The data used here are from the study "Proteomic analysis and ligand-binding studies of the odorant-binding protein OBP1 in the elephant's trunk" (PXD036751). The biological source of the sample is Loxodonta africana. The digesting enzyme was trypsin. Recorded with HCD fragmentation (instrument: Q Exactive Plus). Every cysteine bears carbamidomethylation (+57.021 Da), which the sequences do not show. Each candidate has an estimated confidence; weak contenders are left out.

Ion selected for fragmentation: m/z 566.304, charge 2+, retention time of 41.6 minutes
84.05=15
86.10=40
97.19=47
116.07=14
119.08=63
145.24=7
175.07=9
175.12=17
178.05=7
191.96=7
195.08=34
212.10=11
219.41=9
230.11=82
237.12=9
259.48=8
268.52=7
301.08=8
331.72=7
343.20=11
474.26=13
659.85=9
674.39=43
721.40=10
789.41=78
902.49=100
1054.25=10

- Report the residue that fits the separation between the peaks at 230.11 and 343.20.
  Measured gap 113.09 versus residue mass 113.08: a match to leucine or isoleucine (L/I).

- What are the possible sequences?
  TQLDSILGER [99%]

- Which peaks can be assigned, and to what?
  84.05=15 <imm E-H2O>
86.10=40 <imm L/I>
97.19=47 <none>
116.07=14 <none>
119.08=63 <none>
145.24=7 <none>
175.07=9 <none>
175.12=17 <y1>
178.05=7 <none>
191.96=7 <none>
195.08=34 <none>
212.10=11 <b2-H2O>
219.41=9 <none>
230.11=82 <b2>
237.12=9 <none>
259.48=8 <none>
268.52=7 <none>
301.08=8 <none>
331.72=7 <none>
343.20=11 <b3>
474.26=13 <y4>
659.85=9 <none>
674.39=43 <y6>
721.40=10 <none>
789.41=78 <y7>
902.49=100 <y8>
1054.25=10 <none>

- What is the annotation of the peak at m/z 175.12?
  Ion y1 is the peak at m/z 175.12: the last residue (R), charge 1+.

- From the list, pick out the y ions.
  y1, y4, y6, y7 and y8.

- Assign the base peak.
  The peak at m/z 902.49 is y8: the last 8 residues (LDSILGER), charge 1+.